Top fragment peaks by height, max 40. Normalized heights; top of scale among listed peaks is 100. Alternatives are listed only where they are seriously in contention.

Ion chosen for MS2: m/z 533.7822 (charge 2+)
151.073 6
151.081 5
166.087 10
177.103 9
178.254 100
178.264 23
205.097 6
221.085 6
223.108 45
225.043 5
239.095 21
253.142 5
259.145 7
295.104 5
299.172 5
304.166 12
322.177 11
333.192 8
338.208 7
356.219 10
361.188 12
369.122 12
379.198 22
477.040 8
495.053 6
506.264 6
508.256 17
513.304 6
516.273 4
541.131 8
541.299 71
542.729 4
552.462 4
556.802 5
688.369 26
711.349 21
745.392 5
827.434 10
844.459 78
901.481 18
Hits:
1) ELIGQFGVGF: near certain
Modifications: none
Monoisotopic mass: 1065.5495 Da
Share of listed intensity explained: 58%
Backbone bonds with an ion: 6 of 9
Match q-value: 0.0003
Protein's organism: Homo sapiens
Stretches of unproven order: E1-I3, G4-Q5
Annotation: 166.087 [y1]; 205.097 [y2-H2O]; 223.108 [y2]; 299.172 [internal IGQ]; 304.166 [y3-H2O]; 322.177 [y3]; 338.208 [b3-H2O]; 356.219 [b3]; 361.188 [y4-H2O]; 379.198 [y4]; 513.304 [a5]; 541.299 [b5]; 688.369 [b6]; 711.349 [y7]; 745.392 [b7]; 827.434 [b8-NH3]; 844.459 [b8]; 901.481 [b9]

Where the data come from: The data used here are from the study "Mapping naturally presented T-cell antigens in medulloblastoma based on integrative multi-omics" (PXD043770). The sample under study is from Homo sapiens. Sample details: material: brain tumor tissue; clinical group: medulloblastoma; extract: HLA class I immunoprecipitation (W6/32). The peptides were measured without protease digestion. Precursors were fragmented using CID; instrument: Orbitrap Fusion Lumos.